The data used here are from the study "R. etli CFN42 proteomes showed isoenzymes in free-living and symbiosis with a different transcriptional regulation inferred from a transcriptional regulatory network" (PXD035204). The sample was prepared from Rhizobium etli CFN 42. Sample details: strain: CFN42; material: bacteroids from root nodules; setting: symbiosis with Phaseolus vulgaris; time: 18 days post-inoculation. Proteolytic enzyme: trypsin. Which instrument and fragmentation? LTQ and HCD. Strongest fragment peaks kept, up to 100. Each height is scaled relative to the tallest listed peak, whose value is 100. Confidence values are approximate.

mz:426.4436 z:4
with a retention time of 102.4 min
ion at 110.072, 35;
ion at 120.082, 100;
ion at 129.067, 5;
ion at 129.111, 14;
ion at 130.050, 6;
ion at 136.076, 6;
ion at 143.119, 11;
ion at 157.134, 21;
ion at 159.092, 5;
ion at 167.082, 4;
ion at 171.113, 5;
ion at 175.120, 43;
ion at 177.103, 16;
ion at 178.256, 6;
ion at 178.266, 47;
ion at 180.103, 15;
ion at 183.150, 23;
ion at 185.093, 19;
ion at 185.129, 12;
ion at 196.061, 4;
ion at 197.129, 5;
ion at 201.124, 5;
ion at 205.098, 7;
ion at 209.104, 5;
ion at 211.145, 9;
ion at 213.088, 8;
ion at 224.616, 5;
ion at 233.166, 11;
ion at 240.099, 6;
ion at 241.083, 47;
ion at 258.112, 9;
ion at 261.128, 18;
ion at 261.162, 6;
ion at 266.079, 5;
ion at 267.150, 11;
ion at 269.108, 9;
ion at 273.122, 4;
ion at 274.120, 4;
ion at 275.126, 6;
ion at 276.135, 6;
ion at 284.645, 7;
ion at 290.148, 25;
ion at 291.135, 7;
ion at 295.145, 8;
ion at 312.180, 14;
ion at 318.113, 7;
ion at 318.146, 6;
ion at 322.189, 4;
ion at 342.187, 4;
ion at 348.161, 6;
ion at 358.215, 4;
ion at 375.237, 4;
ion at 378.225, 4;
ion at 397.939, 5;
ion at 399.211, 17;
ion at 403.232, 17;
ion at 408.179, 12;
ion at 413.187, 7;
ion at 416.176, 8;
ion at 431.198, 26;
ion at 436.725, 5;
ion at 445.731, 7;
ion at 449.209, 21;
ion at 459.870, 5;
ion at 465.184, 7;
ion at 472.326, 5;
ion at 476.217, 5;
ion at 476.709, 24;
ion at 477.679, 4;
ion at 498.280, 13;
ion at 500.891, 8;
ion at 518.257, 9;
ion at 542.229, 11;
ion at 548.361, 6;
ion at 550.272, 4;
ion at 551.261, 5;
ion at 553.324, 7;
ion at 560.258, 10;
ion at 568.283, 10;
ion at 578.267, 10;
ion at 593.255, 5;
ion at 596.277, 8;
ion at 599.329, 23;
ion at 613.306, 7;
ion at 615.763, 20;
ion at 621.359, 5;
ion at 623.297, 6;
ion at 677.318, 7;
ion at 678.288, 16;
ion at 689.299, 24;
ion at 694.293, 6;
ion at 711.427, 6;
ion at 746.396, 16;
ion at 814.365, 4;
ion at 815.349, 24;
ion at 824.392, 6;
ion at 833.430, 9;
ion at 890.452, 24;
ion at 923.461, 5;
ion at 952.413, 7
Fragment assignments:
y1: 175.12
y2: 290.15
y3: 403.23
y4: 518.26
y5: 678.29
y6: 815.35
y6^2: 408.18
y7: 952.41
y7^2: 476.71
y7^3: 318.15
y8^2: 542.23
y9^2: 615.76
y10^2: 689.30
y10^3: 459.87
b2: 213.09
b9^2: 593.26
y2-NH3: 273.12
a2: 185.09
internal PIF: 358.22
internal FMH: 416.18
immonium H: 110.07
immonium F: 120.08
Peptide: DPIFFMHHC(+57.02)N(+0.98)IDR
Confidence: 99%
Calculated mass: 1701.7392 Da
Precursor error: +3.6 ppm
Matched intensity: 36%
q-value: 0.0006
Measured neutral mass: 1701.745 Da